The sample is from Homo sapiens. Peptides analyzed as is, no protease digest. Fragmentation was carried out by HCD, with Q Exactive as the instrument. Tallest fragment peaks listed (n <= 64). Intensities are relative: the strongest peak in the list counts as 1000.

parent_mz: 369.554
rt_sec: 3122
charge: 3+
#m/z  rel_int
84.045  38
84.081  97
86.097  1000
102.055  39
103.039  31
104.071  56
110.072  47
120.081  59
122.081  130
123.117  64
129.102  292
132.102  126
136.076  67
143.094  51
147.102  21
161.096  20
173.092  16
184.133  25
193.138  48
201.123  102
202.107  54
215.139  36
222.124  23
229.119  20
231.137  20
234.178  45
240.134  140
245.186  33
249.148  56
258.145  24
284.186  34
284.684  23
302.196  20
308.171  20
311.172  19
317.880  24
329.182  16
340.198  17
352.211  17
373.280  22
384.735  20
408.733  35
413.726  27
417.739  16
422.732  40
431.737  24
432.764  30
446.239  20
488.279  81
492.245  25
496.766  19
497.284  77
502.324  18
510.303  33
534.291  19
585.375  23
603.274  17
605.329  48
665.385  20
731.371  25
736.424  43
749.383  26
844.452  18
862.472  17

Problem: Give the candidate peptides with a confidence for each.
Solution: {"IEKAYEKIL": "99%"}

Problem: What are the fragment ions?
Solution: 132.102: y1, 245.186: y2, 373.280: y3, 502.324: y4, 665.385: y5, 736.424: y6, 432.764: y7²⁺, 497.284: y8²⁺, 605.329: b5, 862.472: b7, 431.737: b7²⁺, 488.279: b8²⁺, 844.452: b7-H2O, 422.732: b7-H2O²⁺, 215.139: a2, 240.134: internal EK-H2O, 258.145: internal EK, 311.172: internal EKA-H2O, 329.182: internal EKA, 492.245: internal EKAY, 534.291: internal YEKI, 84.045: imm E-H2O, 84.081: imm K-NH3, 86.097: imm L/I, 102.055: imm E, 136.076: imm Y

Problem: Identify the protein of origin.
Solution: 26S proteasome non-ATPase regulatory subunit 8 (PSMD8, P48556), residues 275 to 283.

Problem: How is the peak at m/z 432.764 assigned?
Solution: m/z 432.764: y7²⁺, the last 7 residues (KAYEKIL), charge 2+.

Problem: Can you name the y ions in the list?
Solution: y1, y2, y3, y4, y5, y6, y7 and y8.